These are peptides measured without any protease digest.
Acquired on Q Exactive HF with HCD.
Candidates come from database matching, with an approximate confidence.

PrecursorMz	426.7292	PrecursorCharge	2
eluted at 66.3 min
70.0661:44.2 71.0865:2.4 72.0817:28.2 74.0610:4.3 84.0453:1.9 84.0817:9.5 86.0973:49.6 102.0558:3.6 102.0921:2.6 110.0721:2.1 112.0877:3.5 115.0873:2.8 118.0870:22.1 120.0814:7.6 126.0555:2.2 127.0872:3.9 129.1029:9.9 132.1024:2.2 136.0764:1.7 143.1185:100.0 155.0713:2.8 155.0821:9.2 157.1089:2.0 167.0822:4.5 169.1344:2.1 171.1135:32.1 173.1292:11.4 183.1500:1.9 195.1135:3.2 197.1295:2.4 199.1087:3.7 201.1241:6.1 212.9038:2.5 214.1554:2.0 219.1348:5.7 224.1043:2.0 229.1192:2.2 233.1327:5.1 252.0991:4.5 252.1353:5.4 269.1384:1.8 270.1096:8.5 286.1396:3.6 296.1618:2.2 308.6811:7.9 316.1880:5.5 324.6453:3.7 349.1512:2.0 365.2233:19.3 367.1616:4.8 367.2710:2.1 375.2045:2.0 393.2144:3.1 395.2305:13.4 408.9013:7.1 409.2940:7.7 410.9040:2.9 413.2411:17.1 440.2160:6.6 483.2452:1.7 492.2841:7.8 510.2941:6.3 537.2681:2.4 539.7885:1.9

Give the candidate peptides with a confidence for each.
{"GLDGPPPTV": "99%"}

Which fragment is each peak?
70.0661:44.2 [imm(P)] 71.0865:2.4 [?] 72.0817:28.2 [imm(V)] 74.0610:4.3 [imm(T)] 84.0453:1.9 [?] 84.0817:9.5 [?] 86.0973:49.6 [imm(L/I)] 102.0558:3.6 [?] 102.0921:2.6 [?] 110.0721:2.1 [?] 112.0877:3.5 [?] 115.0873:2.8 [?] 118.0870:22.1 [y1] 120.0814:7.6 [?] 126.0555:2.2 [?] 127.0872:3.9 [int GP-CO] 129.1029:9.9 [?] 132.1024:2.2 [?] 136.0764:1.7 [?] 143.1185:100.0 [a2] 155.0713:2.8 [?] 155.0821:9.2 [int GP] 157.1089:2.0 [?] 167.0822:4.5 [?] 169.1344:2.1 [?] 171.1135:32.1 [b2] 173.1292:11.4 [?] 183.1500:1.9 [?] 195.1135:3.2 [int PP] 197.1295:2.4 [?] 199.1087:3.7 [int PT] 201.1241:6.1 [y2-H2O] 212.9038:2.5 [?] 214.1554:2.0 [?] 219.1348:5.7 [y2] 224.1043:2.0 [?] 229.1192:2.2 [int LD] 233.1327:5.1 [?] 252.0991:4.5 [?] 252.1353:5.4 [int GPP] 269.1384:1.8 [?] 270.1096:8.5 [int DGP] 286.1396:3.6 [b3] 296.1618:2.2 [int PPT] 308.6811:7.9 [?] 316.1880:5.5 [y3] 324.6453:3.7 [?] 349.1512:2.0 [?] 365.2233:19.3 [?] 367.1616:4.8 [int DGPP] 367.2710:2.1 [?] 375.2045:2.0 [?] 393.2144:3.1 [int PPPT] 395.2305:13.4 [y4-H2O] 408.9013:7.1 [?] 409.2940:7.7 [?] 410.9040:2.9 [?] 413.2411:17.1 [y4] 440.2160:6.6 [b5] 483.2452:1.7 [?] 492.2841:7.8 [y5-H2O] 510.2941:6.3 [y5] 537.2681:2.4 [b6] 539.7885:1.9 [?]

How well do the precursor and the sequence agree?
+5.8 ppm, based on a calculated m/z of 426.7267.

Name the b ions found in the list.
b2, b3, b5 and b6.

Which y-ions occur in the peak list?
y1, y2, y3, y4 and y5.